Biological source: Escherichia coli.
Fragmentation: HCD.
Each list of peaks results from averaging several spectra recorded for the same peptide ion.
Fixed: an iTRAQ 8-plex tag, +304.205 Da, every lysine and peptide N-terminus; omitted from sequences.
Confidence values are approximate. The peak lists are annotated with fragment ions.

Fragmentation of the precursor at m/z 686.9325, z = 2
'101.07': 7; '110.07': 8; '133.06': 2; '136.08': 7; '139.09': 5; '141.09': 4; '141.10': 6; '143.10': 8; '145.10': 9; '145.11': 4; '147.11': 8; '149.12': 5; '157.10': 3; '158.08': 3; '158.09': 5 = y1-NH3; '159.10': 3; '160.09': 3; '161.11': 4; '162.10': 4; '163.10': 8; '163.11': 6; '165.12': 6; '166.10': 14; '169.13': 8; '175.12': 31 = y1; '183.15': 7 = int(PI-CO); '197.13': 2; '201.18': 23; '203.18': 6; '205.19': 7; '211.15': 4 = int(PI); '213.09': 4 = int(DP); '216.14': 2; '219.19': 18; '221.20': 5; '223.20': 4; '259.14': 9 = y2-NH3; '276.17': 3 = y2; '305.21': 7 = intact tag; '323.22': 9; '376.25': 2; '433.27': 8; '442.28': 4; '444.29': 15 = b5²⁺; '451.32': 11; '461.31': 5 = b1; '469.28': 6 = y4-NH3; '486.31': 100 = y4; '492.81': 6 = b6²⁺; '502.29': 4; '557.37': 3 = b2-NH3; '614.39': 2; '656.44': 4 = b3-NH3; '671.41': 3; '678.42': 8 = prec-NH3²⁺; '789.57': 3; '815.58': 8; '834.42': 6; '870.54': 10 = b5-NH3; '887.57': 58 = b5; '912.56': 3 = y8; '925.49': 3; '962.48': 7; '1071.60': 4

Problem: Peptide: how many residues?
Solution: The peptide has 9 residues.

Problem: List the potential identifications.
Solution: RLVVDPITR
Estimated confidence: very high, 99%

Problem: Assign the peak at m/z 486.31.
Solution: What appears at m/z 486.31 is y4, namely the last 4 residues (PITR), charge 1+.

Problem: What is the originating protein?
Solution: Hydrogenase-1 large chain (hyaB, P0ACD8), residues 18 to 26.